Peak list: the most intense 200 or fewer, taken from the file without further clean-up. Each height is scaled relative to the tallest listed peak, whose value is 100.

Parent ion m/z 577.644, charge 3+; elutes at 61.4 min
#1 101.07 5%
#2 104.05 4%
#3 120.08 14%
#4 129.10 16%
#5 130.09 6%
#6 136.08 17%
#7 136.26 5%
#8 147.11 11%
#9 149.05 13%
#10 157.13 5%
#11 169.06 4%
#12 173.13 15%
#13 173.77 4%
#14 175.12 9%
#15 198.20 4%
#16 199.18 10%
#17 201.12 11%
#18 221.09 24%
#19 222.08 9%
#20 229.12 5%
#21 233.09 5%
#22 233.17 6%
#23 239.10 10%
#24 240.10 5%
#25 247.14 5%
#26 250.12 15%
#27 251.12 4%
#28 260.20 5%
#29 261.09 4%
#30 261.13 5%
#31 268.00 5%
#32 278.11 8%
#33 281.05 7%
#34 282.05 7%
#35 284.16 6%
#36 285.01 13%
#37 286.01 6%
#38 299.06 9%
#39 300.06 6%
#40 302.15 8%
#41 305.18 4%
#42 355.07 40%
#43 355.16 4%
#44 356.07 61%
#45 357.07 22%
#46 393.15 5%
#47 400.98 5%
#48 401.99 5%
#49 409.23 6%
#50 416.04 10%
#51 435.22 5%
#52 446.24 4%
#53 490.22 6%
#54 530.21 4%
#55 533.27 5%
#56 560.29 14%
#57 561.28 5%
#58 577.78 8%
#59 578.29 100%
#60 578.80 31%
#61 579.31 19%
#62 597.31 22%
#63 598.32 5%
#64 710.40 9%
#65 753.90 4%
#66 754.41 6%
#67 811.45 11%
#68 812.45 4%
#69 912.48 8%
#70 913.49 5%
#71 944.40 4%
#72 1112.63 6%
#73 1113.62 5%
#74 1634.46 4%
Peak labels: immonium Y at 136.08, y1 at 175.12, a2 at 250.12, a2 isotope at 251.12, b2-NH3 at 261.09, b2 at 278.11, b3 at 393.15, y3 at 409.23, y5 at 597.31, y6 at 710.40, y7 at 811.45, y7 isotope at 812.45, y8 at 912.48, y8 isotope at 913.49
Interpretation: NYDILSLTTISTPHR
How sure: 99%
Other candidates: none
PTMs: none; Theoretical neutral mass: 1729.8999 Da; Bonds covered: 8 of 14; From protein: Triacylglycerol lipase 2 (TGL2, P54857); Position in protein: 161-175

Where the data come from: Source species: Saccharomyces cerevisiae. Experimental condition: material: mitochondria; genotype: fmp40 deletion; method: Orbitrap Exploris 480, DDA positive mode. Peptides were produced with trypsin as the protease. Peptide fragmentation: HCD.